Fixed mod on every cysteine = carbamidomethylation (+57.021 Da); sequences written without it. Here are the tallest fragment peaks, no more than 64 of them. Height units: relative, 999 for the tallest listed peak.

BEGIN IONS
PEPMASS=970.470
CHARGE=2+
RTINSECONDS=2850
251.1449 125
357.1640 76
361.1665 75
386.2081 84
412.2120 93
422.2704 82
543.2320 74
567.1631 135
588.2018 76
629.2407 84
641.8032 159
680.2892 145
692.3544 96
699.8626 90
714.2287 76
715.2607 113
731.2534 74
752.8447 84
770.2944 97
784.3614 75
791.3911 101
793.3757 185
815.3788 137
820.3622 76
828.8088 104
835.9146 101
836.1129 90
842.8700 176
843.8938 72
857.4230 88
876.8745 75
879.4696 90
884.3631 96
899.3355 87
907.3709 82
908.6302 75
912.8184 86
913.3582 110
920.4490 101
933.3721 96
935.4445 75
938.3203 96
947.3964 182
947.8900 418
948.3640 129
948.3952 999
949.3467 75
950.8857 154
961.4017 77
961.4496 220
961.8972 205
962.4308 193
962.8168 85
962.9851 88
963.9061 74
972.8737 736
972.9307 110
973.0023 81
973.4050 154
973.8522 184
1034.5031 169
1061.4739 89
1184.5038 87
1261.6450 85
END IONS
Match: DLDQAHLLNSLGYNPNR, 0.90
Modified residues: none | Elemental formula: C83H130N26O28 | Share of listed intensity explained: 11% | Residues the ladder does not order: D1-A5, S10-N14, P15-R17
Marked peaks:
386.2081: y3
543.2320: b5
680.2892: b6
793.3757: b7
920.4490: y8
961.4496: prec-H2O^2
1034.5031: y9

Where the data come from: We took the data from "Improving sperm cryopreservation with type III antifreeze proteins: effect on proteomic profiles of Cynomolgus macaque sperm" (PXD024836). Sample conditions: organism: Macaca fascicularis; material: sperm. Proteins were proteolysed with trypsin. Run on timsTOF Pro.